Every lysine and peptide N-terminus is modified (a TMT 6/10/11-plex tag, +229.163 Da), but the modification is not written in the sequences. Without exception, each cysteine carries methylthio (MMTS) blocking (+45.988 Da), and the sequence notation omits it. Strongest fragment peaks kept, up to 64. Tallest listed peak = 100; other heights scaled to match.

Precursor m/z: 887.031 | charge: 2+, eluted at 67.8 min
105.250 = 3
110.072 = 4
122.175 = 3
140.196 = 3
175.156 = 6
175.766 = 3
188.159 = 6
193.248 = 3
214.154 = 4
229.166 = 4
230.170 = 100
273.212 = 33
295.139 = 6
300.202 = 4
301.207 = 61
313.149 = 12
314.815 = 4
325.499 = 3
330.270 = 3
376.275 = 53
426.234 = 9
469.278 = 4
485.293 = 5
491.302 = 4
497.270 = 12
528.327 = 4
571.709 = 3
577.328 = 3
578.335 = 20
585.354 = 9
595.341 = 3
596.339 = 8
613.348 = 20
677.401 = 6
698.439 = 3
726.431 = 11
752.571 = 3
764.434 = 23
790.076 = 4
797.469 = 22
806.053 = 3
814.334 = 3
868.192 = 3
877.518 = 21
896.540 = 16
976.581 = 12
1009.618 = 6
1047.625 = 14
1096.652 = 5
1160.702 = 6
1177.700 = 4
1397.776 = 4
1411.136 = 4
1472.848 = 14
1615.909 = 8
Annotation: [(230.170, "intact tag"), (301.207, "b1"), (376.275, "y1"), (273.212, "a1"), (764.434, "y5"), (797.469, "b6"), (877.518, "y6"), (578.335, "y3"), (613.348, "b4"), (896.540, "b7"), (1047.625, "y8"), (1472.848, "y12"), (976.581, "y7"), (313.149, "internal-PSQ"), (497.270, "internal-PSQLA"), (726.431, "b5"), (426.234, "internal-PSQL"), (585.354, "a4"), (596.339, "internal-PSQLAV"), (1160.702, "y9"), (295.139, "internal-PSQ-H2O"), (1009.618, "b8"), (677.401, "y4"), (1096.652, "b9"), (485.293, "b3"), (491.302, "y2"), (1397.776, "b12"), (1177.700, "b10-H2O"), (595.341, "b4-H2O"), (698.439, "a5")]
Peptide matches:
- APSQLAVLSVSDK: secure, 99%
Modifications: only the fixed ones | Calculated monoisotopic mass: 1772.0449 Da | Bonds covered: 11 of 12 | Protein match: Bifunctional purine biosynthesis protein ATIC (ATIC, U3KMZ3) | Protein's organism: Oryctolagus cuniculus | Measured neutral mass: 1772.047 Da

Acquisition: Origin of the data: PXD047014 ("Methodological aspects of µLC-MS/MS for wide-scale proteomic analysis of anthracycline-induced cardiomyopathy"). The analysed material came from Oryctolagus cuniculus. Sample conditions: strain: New Zealand White; material: left ventricular myocardium; tmt channels: daunorubicin-treated and saline control, 3 animals each. Protease for the digest: trypsin. How were the spectra acquired? On Q Exactive, using HCD.